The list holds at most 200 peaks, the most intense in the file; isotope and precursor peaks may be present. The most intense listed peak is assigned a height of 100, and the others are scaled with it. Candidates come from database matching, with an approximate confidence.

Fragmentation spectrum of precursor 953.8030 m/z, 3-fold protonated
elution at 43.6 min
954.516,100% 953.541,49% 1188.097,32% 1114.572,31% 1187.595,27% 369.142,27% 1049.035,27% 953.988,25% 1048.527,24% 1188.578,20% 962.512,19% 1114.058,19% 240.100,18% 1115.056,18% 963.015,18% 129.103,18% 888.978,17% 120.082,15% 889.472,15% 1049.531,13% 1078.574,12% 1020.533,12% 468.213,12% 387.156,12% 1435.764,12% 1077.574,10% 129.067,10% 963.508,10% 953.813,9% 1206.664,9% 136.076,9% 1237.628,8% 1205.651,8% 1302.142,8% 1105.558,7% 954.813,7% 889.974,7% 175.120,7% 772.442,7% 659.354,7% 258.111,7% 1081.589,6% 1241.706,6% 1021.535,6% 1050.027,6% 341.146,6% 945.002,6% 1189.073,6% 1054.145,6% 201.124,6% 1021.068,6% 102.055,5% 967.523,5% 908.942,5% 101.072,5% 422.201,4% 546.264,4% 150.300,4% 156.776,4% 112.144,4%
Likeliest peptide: EQEVFMGDFPLMTEKGTFIINGAER
Match confidence: 99%
Other candidates: nothing close
Mods: none; Elemental formula: C127H195N31O40S2; Mass error: +8.8 ppm; Bonds covered: 15 of 24; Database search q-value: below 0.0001; Order not shown by the fragments: E1-Q2, G7-D8, P10-M12, T13-E14, T17-F18, N21-E24
Fragment annotation:
m/z 1188.097: y21(2+) isotope
m/z 1187.595: y21(2+)
m/z 369.142: b3-H2O
m/z 1049.035: y19(2+) isotope
m/z 1048.527: y19(2+)
m/z 962.512: y17(2+)
m/z 1114.058: y20(2+)
m/z 240.100: b2-H2O
m/z 963.015: y17(2+) isotope
m/z 888.978: y16(2+)
m/z 120.082: imm. F
m/z 889.472: y16(2+) isotope
m/z 1049.531: y19(2+) 2nd isotope
m/z 1078.574: y10 isotope
m/z 1020.533: y9
m/z 468.213: b4-H2O
m/z 387.156: b3
m/z 1435.764: y13
m/z 1077.574: y10
m/z 129.067: internal GA
m/z 1206.664: y11 isotope
m/z 1205.651: y11
m/z 1105.558: y20-NH3(2+)
m/z 889.974: y16(2+) 2nd isotope
m/z 175.120: y1
m/z 772.442: y7
m/z 659.354: y6
m/z 258.111: b2
m/z 1021.535: y9 isotope
m/z 1050.027: y19(2+) 3rd isotope
m/z 102.055: a1
m/z 101.072: imm. Q
m/z 546.264: y5

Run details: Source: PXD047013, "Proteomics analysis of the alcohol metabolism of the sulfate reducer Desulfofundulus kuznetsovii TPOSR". The biological source of the sample is Desulfofundulus sp. TPOSR. Sample details: strain: TPOSR (DSM 110707); genome: GCF_011393055.1; material: cells; treatment: lactate (20 mM) as electron donor; time: mid-exponential phase. The protease used was trypsin. Fragment spectra were generated by HCD and measured on Orbitrap Exploris 480.